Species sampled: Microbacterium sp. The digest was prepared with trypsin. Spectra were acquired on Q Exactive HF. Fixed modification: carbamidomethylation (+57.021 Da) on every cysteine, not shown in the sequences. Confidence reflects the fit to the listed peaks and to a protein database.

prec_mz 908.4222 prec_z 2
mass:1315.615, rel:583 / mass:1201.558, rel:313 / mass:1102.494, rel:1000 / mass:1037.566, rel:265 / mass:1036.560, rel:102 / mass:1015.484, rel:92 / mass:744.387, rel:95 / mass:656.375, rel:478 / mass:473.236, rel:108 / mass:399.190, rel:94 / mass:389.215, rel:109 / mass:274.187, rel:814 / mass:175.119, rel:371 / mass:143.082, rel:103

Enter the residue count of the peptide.
It has 18 residues.

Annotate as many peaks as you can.
* 175.119 = y(1)
* 274.187 = y(2)
* 389.215 = y(3)
* 656.375 = y(6)
* 1015.484 = y(9)
* 1102.494 = y(10)
* 1201.558 = y(11)
* 1315.615 = y(12)
* 143.082 = b(2)

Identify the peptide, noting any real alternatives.
AASDGVNVSDEDGPIDVR [99%]

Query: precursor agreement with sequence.
The error is +0.9 ppm, given a calculated m/z of 908.4214.

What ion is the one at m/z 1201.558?
m/z 1201.558 is labelled y(11), which refers to the last 11 residues (VSDEDGPIDVR), charge 1+.

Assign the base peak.
That's y(10) at m/z 1102.494, in other words the last 10 residues (SDEDGPIDVR), charge 1+.

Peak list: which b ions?
b2.